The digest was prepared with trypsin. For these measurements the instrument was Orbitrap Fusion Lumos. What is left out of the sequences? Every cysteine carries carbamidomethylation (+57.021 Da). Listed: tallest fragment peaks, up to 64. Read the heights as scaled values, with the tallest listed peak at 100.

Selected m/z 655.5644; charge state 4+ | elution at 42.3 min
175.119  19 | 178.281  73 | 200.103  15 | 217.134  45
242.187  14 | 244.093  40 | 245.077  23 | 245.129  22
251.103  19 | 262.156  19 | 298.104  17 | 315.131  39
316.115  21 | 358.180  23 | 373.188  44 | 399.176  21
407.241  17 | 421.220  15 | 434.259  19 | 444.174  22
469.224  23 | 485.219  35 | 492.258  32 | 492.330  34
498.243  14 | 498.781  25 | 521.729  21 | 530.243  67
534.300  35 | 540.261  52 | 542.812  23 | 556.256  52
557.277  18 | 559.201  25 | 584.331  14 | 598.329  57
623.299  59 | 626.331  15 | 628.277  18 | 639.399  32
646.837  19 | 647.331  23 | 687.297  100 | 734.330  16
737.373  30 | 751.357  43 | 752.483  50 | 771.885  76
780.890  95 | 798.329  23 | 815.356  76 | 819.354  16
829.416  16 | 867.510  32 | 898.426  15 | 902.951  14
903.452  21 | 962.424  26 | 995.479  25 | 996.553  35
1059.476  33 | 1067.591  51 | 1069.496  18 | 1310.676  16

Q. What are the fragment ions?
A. y1+ 175.119, int AQ 200.103, int PF-CO 217.134, b2+ 242.187, int QD 244.093, int DE 245.077, int PF 245.129, int YS 251.103, int DEA-H2O 298.104, int AQD 315.131, int DEA 316.115, int PFQ 373.188, y3-CH4SO+ 421.220, b7++ 434.259, int DEAQ 444.174, y3+ 485.219, y4-CH4SO+ 492.258, b4+ 492.330, y8-CH4SO++ 498.243, b8++ 498.781, y8-NH3++ 521.729, y8++ 530.243, b9++ 534.300, y4+ 556.256, b10++ 598.329, y5-CH4SO+ 623.299, b5+ 639.399, b11-H2O++ 646.837, b11-NH3++ 647.331, y5+ 687.297, b12++ 737.373, y6-CH4SO+ 751.357, b6+ 752.483, b13-H2O++ 771.885, b13++ 780.890, y6-NH3+ 798.329, y6+ 815.356, b14++ 829.416, b7+ 867.510, y7-CH4SO+ 898.426, b15++ 902.951, b15++ M+1 903.452, y7+ 962.424, y8-CH4SO+ 995.479, b8+ 996.553, y8+ 1059.476, b9+ 1067.591, b11+ 1310.676

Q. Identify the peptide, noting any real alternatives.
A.
1. IKHLFIDEAQDYSPFQMAYM(ox)R (very likely, 85%)
2. IKHLFIDEAQDYSPFQM(ox)AYMR (long shot, 10%)
Localization is not certain.

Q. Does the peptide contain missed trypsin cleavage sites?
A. The peptide has 1, after K2.

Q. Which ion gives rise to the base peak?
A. The peak at m/z 687.297 belongs to y5+, i.e. the last 5 residues (MAYMR), charge 1+.

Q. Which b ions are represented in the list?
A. b2, b4, b5, b6, b7, b8, b9, b10, b11, b12, b13, b14 and b15.